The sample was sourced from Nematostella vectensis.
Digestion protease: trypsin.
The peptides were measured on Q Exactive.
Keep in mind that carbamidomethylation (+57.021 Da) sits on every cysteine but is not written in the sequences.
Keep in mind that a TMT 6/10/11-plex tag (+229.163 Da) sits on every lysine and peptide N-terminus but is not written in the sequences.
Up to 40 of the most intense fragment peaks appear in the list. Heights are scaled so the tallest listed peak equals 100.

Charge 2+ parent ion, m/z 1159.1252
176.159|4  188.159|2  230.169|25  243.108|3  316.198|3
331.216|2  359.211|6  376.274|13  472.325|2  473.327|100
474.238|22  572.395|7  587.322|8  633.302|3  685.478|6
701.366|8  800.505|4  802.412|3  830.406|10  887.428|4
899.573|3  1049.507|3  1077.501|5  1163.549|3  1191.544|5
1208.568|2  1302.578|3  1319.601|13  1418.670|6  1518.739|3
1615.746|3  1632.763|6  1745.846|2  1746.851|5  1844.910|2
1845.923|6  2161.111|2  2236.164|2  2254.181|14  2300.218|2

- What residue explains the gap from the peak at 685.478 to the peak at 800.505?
  The spacing of 115.027 matches aspartate (D), whose residue mass is 115.027.

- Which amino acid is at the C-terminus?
  It is lysine (K).

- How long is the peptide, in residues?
  Peptide length = 16 residues.

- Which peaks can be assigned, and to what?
  376.27 y_1 +K, 473.33 y_2 +P, 572.40 y_3 +V, 685.48 y_4 +L, 800.51 y_5 +D, 899.57 y_6 +V, 359.21 b_1 +E, 474.24 b_2 +D, 587.32 b_3 +I, 701.37 b_4 +N, 830.41 b_5 +E, 887.43 b_6 +G, 1077.50 b_7 +W(kyn), 1191.54 b_8 +N, 1319.60 b_9 +Q, 1418.67 b_10 +V, 1632.76 b_12 +VD, 1745.85 b_13 +L, 1844.91 b_14 +V, 1302.58 b_9-NH3, 1615.75 b_12-NH3, 331.22 a_1, 802.41 a_5, 1049.51 a_7, 1163.55 a_8, 243.11 NQ internal, 230.17 intact tag

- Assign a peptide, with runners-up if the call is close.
  EDINEGW(kyn)NQVVDLVPK
Probability: 0.90